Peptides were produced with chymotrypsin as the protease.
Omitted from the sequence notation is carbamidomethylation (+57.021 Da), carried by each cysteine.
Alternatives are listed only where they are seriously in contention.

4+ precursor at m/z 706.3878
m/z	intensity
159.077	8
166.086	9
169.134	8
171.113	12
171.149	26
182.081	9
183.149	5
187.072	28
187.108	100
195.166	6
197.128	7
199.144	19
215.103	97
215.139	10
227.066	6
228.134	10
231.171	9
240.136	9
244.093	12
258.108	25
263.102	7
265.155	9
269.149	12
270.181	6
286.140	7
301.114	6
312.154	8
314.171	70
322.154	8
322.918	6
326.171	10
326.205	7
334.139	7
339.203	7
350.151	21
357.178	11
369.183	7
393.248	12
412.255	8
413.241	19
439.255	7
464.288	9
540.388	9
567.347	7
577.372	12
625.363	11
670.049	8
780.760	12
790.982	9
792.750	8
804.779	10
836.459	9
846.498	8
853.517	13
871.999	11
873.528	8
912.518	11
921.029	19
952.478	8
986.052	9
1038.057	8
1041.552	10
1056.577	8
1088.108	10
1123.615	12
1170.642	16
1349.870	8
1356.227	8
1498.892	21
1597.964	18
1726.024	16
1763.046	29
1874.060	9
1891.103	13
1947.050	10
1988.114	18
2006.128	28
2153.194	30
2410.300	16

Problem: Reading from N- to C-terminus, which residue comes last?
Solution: Phenylalanine (F).

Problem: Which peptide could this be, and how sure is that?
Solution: DVVVAGEFDQGSSSEKIQKLKIAKVF (0.99)

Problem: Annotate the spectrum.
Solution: 166.086 (y1), 265.155 (y2), 393.248 (y3), 197.128 (y3^2), 464.288 (y4), 577.372 (y5), 853.517 (y15^2), 1763.046 (y16), 1891.103 (y17), 2006.128 (y18), 2153.194 (y19), 2410.300 (y22), 215.103 (b2), 314.171 (b3), 413.241 (b4), 1988.114 (y18-H2O), 187.108 (a2), 159.077 (GE-CO internal), 171.113 (VA internal), 171.149 (VV-CO internal), 187.072 (GE internal), 199.144 (VV internal), 228.134 (VAG internal), 244.093 (DQ internal), 258.108 (AGE internal), 263.102 (FD internal), 270.181 (VVA internal), 301.114 (DQG internal), 334.139 (GEF internal), 357.178 (VAGE internal)

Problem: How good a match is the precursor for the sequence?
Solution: The calculated m/z equals 706.3879; accordingly, the error equals -0.2 ppm.